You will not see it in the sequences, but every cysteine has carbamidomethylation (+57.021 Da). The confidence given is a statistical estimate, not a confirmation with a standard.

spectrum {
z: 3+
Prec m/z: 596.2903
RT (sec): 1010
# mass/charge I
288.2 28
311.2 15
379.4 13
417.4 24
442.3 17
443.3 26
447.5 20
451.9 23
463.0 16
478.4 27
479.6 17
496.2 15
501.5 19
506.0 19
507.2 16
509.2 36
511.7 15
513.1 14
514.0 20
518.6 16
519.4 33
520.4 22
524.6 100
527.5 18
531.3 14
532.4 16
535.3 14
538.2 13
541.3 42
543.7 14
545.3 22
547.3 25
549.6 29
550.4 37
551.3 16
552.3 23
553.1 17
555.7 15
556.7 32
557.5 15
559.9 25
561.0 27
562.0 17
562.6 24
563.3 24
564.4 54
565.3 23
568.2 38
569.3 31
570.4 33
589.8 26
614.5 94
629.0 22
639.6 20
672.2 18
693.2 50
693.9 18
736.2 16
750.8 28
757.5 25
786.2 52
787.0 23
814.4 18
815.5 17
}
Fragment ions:
m/z 288.2: y2
m/z 417.4: y3
m/z 524.6: y14+++
m/z 531.3: y4 or b5
m/z 564.4: y10++ or b11++
m/z 629.0: y11++ or b12++
m/z 693.2: y12++
m/z 757.5: y6 or y13++
m/z 786.2: y14++
m/z 814.4: y7
Possible peptides:
1) TDGEKEKGQGPENEIR | 0.98
Modifications: none
Molecular formula: C72H119N23O30
Intensity explained: 24%
Bonds covered: 5 of 15

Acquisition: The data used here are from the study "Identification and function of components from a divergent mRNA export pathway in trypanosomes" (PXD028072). Biological source: Trypanosoma cruzi Dm28c. Conditions of this sample: strain: Dm28c; genotype: wild type. The peptides come from proteins digested with trypsin. The data come from LTQ Orbitrap XL ETD. Fragments were measured at unit resolution, so match them within 0.5 m/z.